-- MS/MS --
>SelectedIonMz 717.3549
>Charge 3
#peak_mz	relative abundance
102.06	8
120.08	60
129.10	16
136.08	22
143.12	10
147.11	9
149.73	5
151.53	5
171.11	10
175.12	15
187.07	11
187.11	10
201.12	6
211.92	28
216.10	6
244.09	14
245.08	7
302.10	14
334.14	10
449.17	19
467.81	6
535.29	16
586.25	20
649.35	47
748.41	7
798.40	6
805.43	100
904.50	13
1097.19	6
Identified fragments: nothing assigned
Rank 1: no peptide assigned

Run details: The sample analysed here came from Bacillus subtilis subsp. subtilis str. 168. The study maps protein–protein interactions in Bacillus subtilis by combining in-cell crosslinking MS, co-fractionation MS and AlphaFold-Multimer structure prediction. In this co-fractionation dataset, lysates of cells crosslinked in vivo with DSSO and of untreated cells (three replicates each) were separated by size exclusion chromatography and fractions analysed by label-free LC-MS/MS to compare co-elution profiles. The sample: strain: 168. The proteins had been digested by trypsin. Data were collected on Q Exactive.